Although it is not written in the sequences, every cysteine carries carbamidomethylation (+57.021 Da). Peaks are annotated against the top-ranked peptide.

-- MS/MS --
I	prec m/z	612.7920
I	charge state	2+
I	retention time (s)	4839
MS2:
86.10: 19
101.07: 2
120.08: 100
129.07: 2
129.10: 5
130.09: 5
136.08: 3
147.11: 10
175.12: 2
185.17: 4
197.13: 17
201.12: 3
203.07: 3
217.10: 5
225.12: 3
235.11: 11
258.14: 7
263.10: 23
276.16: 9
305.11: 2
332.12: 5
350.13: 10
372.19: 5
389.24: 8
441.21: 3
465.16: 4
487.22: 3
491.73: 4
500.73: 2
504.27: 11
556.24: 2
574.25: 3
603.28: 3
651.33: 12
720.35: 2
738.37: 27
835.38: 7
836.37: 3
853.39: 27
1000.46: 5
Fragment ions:
* 147.11 = y1
* 276.16 = y2
* 389.24 = y3
* 504.27 = y4
* 651.33 = y5
* 738.37 = y6
* 853.39 = y7
* 1000.46 = y8
* 500.73 = y8²⁺
* 225.12 = b2
* 372.19 = b3
* 487.22 = b4
* 574.25 = b5
* 129.10 = y1-H2O
* 130.09 = y1-NH3
* 258.14 = y2-H2O
* 720.35 = y6-H2O
* 835.38 = y7-H2O
* 836.37 = y7-NH3
* 491.73 = y8-H2O²⁺
* 556.24 = b5-H2O
* 197.13 = a2
* 203.07 = internal DS
* 217.10 = internal SF-H2O
* 235.11 = internal SF
* 263.10 = internal FD
* 332.12 = internal FDS-H2O
* 350.13 = internal FDS
* 465.16 = internal DSFD
* 86.10 = immonium L/I
* 101.07 = immonium Q
* 120.08 = immonium F
Sequences that fit:
1) [Gln->pyro-Glu]-QIFDSFDLEK (confidence 0.99)
Modifications: cyclisation to pyroglutamate on the N-terminus
Chemical formula: C57H81N11O19
Theoretical neutral mass: 1223.5710 Da
Intensity explained: 94%
Bonds covered: 8 of 9
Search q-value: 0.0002
Protein match: EF-hand domain-containing protein (PSYICH_LOCUS10773, A0A9P0D503)
Location: 29-38
Observed mass: 1223.569 Da

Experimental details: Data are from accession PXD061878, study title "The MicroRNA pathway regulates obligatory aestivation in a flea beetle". Organism of origin: Psylliodes chrysocephalus. Conditions of this sample: material: whole body, adult females (pool of 4). The digestion used trypsin. Peptides were fragmented with HCD and the spectra were recorded on Q Exactive.